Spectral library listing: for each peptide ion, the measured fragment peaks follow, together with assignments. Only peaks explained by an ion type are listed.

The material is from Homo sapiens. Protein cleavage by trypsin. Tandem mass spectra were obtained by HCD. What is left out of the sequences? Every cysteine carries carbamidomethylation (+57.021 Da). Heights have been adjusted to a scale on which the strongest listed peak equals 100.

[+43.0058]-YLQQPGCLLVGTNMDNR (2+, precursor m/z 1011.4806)
207.08 21 "b(1)"
242.15 16 "int LQ"
257.12 23 "int QQ"
289.16 13 "y(2)"
315.11 4 "int PGC"
320.16 19 "b(2)"
370.21 17 "int LQQ"
428.20 6 "int PGCL"
448.22 10 "b(3)"
541.28 11 "int PGCLL"
576.28 11 "b(4)"
640.35 10 "int PGCLLV"
649.27 7 "y(5)"
723.84 14 "y(13) 2+"
750.31 5 "y(6)"
778.87 8 "y(14)-H2O 2+"
807.34 51 "y(7)"
843.39 4 "y(15)-NH3 2+"
906.41 23 "y(8)"
1019.49 14 "y(9)"
1132.57 8 "y(10)"
1349.63 5 "y(12)"
1429.66 5 "y(13)-NH3"
1446.68 100 "y(13)"
1557.72 4 "y(14)-NH3"
1574.74 8 "y(14)"
Confidence: almost certain